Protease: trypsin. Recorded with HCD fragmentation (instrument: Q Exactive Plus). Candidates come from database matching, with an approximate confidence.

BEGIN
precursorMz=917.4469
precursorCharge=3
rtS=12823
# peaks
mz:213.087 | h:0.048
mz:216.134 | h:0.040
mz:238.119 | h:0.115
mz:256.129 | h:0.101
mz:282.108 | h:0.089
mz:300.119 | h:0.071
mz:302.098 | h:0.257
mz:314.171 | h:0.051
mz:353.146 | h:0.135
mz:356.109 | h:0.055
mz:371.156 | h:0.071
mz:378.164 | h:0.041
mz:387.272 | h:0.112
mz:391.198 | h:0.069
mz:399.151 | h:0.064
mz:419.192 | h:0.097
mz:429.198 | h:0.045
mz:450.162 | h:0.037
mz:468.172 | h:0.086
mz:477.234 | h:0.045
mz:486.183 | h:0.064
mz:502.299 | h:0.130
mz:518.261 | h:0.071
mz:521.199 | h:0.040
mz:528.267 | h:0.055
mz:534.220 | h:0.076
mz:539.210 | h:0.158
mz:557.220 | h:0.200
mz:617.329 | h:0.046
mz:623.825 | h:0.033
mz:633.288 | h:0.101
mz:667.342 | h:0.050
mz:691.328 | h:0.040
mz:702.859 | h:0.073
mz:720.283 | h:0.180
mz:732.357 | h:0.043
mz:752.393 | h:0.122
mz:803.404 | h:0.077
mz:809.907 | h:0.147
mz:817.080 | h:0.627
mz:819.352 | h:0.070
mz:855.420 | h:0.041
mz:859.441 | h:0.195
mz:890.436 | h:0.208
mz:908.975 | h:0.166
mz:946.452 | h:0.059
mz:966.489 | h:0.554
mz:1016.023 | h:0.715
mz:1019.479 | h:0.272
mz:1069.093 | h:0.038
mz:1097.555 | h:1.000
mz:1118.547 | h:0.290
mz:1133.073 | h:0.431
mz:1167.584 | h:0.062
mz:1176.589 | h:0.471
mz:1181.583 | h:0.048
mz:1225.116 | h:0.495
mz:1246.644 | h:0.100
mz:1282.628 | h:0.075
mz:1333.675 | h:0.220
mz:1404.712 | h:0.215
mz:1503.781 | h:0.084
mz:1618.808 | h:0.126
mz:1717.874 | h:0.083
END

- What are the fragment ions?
  387.27 (y3 +LVR), 502.30 (y4 +D), 617.33 (y5 +D), 803.40 (y6 +W), 890.44 (y7 +S), 1019.48 (y8 +E), 1118.55 (y9 +V), 1246.64 (y10 +K), 623.83 (y10^2+), 1333.68 (y11 +S), 667.34 (y11^2+), 1404.71 (y12 +A), 702.86 (y12^2+), 1503.78 (y13 +V), 752.39 (y13^2+), 1618.81 (y14 +D), 809.91 (y14^2+), 1717.87 (y15 +V), 859.44 (y15^2+), 908.98 (y16^2+ +V), 966.49 (y17^2+ +D), 1016.02 (y18^2+ +V), 1097.56 (y19^2+ +Y), 1133.07 (y20^2+ +A), 1176.59 (y21^2+ +S), 1225.12 (y22^2+ +P), 817.08 (y22^3+), 1282.63 (y23^2+ +D), 855.42 (y23^3+), 302.10 (b3 +ADD), 399.15 (b4 +P), 486.18 (b5 +S), 557.22 (b6 +A), 720.28 (b7 +Y), 819.35 (b8 +V), 1167.58 (y21-18^2+), 468.17 (b5-18), 539.21 (b6-18), 371.16 (a4), 213.09 (int(DP)), 216.13 (int(SK)), 238.12 (int(PSA-18)), 256.13 (int(PSA)), 282.11 (int(DPS-18)), 300.12 (int(DPS)), 314.17 (int(VDV)), 378.16 (int(YVD)), 419.19 (int(PSAY)), 429.20 (int(DVVD)), 477.23 (int(YVDV)), 518.26 (int(PSAYV)), 633.29 (int(PSAYVD))

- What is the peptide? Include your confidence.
  ADDPSAYVDVVDVASKVESWDDLVR (prob. 0.99)